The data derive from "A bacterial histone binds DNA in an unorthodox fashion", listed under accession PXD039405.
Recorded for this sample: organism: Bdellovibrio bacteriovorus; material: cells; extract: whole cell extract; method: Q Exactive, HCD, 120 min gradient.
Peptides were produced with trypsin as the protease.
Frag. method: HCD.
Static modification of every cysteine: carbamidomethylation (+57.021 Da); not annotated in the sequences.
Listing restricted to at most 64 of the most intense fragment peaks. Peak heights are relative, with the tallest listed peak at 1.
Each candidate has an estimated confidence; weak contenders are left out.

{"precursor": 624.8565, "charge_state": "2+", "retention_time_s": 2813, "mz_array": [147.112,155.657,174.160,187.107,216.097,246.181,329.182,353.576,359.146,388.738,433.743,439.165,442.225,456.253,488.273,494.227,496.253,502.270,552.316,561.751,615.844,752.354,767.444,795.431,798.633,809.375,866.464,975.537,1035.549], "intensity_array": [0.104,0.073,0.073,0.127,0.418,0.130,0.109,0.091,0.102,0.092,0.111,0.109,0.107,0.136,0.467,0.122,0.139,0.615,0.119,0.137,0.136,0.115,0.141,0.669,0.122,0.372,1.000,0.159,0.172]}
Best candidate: GRLEPIEAHVK (confidence 0.98)
Molecular formula: C55H93N17O16
Explained intensity: 46%
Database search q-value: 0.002
Measured neutral mass: 1247.698 Da
Residues whose order the peaks leave open: G1-E4, P5-E7
Fragment matches:
m/z 147.112: y1
m/z 246.181: y2
m/z 456.253: b4
m/z 795.431: b7
m/z 866.464: b8
m/z 433.743: b8++
m/z 502.270: b9++
m/z 615.844: prec-H2O++